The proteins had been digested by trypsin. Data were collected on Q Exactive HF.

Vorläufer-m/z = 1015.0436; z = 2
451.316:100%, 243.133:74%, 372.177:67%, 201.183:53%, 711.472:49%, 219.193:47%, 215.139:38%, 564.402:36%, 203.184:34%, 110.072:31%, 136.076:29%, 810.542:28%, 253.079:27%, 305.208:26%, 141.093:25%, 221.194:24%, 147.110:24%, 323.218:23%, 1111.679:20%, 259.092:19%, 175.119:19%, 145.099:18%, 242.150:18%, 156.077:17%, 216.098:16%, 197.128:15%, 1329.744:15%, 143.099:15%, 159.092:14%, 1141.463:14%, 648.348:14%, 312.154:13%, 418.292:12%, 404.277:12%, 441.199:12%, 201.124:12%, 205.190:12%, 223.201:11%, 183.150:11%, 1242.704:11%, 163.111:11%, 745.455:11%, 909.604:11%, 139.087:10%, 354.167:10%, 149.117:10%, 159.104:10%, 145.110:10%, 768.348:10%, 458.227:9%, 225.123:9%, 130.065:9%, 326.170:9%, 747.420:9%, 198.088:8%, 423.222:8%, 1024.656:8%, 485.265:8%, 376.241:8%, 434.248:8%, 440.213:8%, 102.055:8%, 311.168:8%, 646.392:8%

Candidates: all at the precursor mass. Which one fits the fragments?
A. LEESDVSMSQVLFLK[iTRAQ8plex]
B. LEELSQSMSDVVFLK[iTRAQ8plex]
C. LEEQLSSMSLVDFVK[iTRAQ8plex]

Option B. Totals of matched b and y ions: 5 for A, 11 for B and 6 for C.

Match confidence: 0.99
Matched peaks: imm. E = 102.055 | a2 = 215.139 | b2-H2O = 225.123 | b2 = 243.133 | b3-H2O = 354.167 | b3 = 372.177 | y1 = 451.316 | internal ELSQ = 458.227 | b4 = 485.265 | y2 = 564.402 | y3 = 711.472 | y4 = 810.542 | y5 = 909.604 | y7 = 1111.679 | y8 = 1242.704 | y9 = 1329.744